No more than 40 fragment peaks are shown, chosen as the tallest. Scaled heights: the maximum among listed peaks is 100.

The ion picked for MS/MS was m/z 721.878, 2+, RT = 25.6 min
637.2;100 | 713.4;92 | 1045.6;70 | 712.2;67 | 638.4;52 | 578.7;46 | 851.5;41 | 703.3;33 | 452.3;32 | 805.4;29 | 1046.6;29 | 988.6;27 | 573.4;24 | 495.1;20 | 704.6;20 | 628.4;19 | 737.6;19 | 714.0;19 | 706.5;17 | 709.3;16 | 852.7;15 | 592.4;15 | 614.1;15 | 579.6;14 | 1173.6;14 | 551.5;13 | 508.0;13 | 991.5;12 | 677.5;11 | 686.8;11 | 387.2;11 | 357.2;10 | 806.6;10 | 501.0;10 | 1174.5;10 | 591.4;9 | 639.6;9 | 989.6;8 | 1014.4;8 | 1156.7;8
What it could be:
- AVVQGHNVSVYNR (0.99)
Modifications: none
Molecular formula: C62H99N21O19
Calculated monoisotopic mass: 1441.7426 Da
Explained intensity: 54%
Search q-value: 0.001
Source protein: RNA binding protein (RL3032, Q1MEV4)
Location: 48-60
Measured neutral mass: 1441.741 Da
Annotation: [(637.2, "y11 2+"), (1045.6, "y9"), (638.4, "y5"), (851.5, "y7"), (452.3, "y3"), (805.4, "b8"), (1046.6, "y9 isotope"), (988.6, "y8"), (495.1, "y8 2+"), (737.6, "y6"), (706.5, "b7"), (852.7, "y7 isotope"), (592.4, "b6"), (1173.6, "y10"), (551.5, "y4"), (991.5, "b10"), (806.6, "b8 isotope"), (1174.5, "y10 isotope"), (989.6, "y8 isotope"), (1156.7, "y10-NH3")]

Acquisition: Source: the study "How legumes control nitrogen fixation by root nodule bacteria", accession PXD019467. The analysed material came from Rhizobium johnstonii 3841. The protein sample was treated with trypsin for digestion. Acquisition: CID on LTQ Orbitrap. Fragment m/z values are accurate only to about 0.5.